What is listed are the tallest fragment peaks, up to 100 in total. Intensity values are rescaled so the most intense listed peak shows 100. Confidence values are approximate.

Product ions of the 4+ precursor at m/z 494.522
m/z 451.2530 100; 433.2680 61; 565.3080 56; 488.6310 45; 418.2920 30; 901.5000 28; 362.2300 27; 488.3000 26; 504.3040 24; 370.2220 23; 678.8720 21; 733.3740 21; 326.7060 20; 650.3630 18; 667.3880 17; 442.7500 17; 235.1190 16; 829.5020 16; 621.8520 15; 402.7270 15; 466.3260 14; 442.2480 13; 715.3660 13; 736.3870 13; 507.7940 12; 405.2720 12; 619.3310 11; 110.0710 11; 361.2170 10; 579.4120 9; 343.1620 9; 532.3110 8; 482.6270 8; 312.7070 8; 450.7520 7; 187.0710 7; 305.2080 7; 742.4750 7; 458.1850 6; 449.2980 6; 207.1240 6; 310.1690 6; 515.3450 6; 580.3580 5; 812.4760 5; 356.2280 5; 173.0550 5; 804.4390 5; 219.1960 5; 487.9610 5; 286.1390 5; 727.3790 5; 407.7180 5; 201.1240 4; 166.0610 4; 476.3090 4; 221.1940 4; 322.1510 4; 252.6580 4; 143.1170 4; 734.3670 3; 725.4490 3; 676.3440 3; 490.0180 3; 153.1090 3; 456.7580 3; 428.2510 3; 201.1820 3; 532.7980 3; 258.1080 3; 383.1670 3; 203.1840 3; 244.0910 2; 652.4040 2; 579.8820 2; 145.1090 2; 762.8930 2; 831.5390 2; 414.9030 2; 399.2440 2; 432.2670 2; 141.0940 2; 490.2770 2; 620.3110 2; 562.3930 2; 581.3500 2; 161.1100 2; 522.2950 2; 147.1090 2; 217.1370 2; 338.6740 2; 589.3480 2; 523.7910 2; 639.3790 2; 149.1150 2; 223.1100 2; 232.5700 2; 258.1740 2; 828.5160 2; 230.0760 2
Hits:
1. (+304.21)-GAADGGLDIPHSEK(+304.21) (confidence 99%)
Modifications: an iTRAQ 8-plex tag on the N-terminus and an iTRAQ 8-plex tag on K14
Elemental formula: C71[13C]14H139N23[15N]2O28
Calculated monoisotopic mass: 1974.0632 Da
Bonds covered: 12 of 13
Taxon: Phaeodactylum tricornutum
Observed mass: 1974.059 Da
Order not shown by the fragments: E13-K14
Fragment assignments:
110.0710 → imm. H
173.0550 → int(DG)
187.0710 → int(AD)
207.1240 → int(PH-CO)
230.0760 → int(DGG)
235.1190 → int(PH)
244.0910 → int(ADG)
258.1080 → int(AAD)
286.1390 → int(GLD)
305.2080 → intact tag
322.1510 → int(PHS)
343.1620 → int(DGGL)
362.2300 → b1
402.7270 → y4²⁺
405.2720 → a2
414.9030 → y8³⁺
433.2680 → b2
442.2480 → y5-H2O²⁺
451.2530 → y5²⁺
476.3090 → a3
490.0180 → precursor-H2O⁴⁺
504.3040 → b3
507.7940 → y6²⁺
565.3080 → y7²⁺
580.3580 → y2
619.3310 → b4
621.8520 → y8²⁺
650.3630 → y9²⁺
667.3880 → y3
678.8720 → y10²⁺
715.3660 → b6-H2O
727.3790 → y11-H2O²⁺
733.3740 → b6
736.3870 → y11²⁺
804.4390 → y4
901.5000 → y5

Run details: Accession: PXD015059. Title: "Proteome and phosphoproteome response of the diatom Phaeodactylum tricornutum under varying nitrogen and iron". Sampled organism(s): Phaeodactylum tricornutum. Recorded for this sample: material: cells. The peptides come from proteins digested with trypsin. Analysis was carried out on LTQ Orbitrap Velos.